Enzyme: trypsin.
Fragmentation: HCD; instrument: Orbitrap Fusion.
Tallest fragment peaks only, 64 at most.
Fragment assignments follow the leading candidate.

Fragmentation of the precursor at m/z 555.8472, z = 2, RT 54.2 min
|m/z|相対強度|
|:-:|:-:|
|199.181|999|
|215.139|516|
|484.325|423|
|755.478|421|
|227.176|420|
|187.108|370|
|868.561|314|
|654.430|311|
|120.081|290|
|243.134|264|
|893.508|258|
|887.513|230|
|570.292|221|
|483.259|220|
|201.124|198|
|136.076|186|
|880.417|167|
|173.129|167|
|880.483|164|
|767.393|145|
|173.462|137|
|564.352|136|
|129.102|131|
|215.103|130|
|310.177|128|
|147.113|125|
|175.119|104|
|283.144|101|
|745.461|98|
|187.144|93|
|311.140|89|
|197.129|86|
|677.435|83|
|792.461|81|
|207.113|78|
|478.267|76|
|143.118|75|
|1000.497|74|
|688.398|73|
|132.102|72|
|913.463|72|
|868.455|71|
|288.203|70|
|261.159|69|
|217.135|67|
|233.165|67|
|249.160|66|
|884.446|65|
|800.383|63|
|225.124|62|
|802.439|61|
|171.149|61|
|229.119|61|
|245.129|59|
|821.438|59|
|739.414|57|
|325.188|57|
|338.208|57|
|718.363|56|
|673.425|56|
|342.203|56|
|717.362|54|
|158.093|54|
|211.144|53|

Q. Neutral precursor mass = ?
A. With 1.00728 as the proton mass, (m/z − 1.00728) × 2 = 1109.680 Da.

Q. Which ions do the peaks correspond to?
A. 158.093 -> y1-NH3, 175.119 -> y1, 215.139 -> a2, 225.124 -> b2-H2O, 243.134 -> b2, 288.203 -> y2, 338.208 -> b3-H2O, 484.325 -> y4, 654.430 -> y6, 755.478 -> y7, 868.561 -> y8

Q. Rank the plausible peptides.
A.
#1 EILTGIPVIR, 99%

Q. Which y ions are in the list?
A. y1, y2, y4, y6, y7 and y8.

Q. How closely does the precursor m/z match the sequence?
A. Taking 555.8477 as the calculated m/z, the error equals -0.9 ppm.

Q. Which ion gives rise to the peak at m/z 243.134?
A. The signal at m/z 243.134 corresponds to b2, namely the first 2 residues (EI), charge 1+.